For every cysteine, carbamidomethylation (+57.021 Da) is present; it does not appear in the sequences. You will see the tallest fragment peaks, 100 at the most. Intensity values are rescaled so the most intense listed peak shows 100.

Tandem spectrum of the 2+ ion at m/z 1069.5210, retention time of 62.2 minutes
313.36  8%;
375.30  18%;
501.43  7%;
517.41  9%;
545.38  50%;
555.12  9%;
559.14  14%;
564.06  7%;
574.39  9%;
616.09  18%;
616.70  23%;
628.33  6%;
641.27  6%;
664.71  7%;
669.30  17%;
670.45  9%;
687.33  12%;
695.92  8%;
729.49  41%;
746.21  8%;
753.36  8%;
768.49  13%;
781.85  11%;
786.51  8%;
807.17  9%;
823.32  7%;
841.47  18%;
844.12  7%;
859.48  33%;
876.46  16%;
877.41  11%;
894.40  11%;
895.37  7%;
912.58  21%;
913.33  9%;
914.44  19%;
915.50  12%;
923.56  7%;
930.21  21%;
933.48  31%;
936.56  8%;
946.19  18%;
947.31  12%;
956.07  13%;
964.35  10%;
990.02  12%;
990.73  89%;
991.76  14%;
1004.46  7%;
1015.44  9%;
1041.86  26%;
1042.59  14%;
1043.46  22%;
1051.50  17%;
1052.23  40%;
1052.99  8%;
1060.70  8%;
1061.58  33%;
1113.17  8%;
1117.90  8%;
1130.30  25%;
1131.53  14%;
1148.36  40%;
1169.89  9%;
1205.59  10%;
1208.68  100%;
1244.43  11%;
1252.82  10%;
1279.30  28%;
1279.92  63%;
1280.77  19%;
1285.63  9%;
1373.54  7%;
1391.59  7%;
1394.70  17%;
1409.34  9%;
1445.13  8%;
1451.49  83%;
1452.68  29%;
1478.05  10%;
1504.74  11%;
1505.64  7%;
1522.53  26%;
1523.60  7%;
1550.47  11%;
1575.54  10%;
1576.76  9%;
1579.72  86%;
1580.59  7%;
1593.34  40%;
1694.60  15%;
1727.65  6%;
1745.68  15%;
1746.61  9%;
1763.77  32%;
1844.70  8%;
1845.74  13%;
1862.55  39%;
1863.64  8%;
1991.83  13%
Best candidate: INDTN[Deamidated]GAGDAFAGGFLAGLVEK
Match confidence: 90%
Error: -2.5 ppm
Matched intensity: 65%
Bonds covered: 17 of 21
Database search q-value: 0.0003
Measured neutral mass: 2137.027 Da
Residues whose order the peaks leave open: I1-N2, D3-T4, G6-A7, G18-L19
Peak assignments:
y3: 375.30
y5: 545.38
b5: 559.14
b6 or y6: 616.09
b7-H2O: 669.30
b7-H2O isotope: 670.45
b7: 687.33
y7: 729.49
b9-H2O: 841.47
b9: 859.48
y8: 876.46
b10-NH3: 913.33
b10: 930.21
y9: 933.48
y20++: 956.07
y10: 990.73
y10 isotope: 991.76
y11-H2O: 1043.46
parent-H2O++: 1060.70
y11: 1061.58
b12-H2O: 1130.30
b12: 1148.36
b13: 1205.59
y12: 1208.68
b14-H2O: 1244.43
y13: 1279.92
y13 isotope: 1280.77
b15-H2O: 1391.59
y14: 1394.70
y15: 1451.49
y15 isotope: 1452.68
y16-H2O or b16-H2O: 1504.74
b16: 1522.53
b16 isotope: 1523.60
b17-H2O: 1575.54
y17: 1579.72
y17 isotope: 1580.59
y18: 1694.60
b19-H2O: 1745.68
b19-H2O isotope: 1746.61
b19: 1763.77
b20-H2O: 1844.70
b20-NH3: 1845.74
b20: 1862.55
b20 isotope: 1863.64
b21: 1991.83

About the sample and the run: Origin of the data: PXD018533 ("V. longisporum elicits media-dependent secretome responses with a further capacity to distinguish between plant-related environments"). The analysed material came from Verticillium longisporum. Sample details: strain: Vl43; material: culture supernatant (exoproteome); medium: simulated xylem medium; time: 4 days in test medium after 4 days pre-culture. Proteins were proteolysed with trypsin. Tandem mass spectra were obtained on LTQ Orbitrap Velos by means of CID fragmentation. MS2 resolution: low (0.5 m/z tolerance).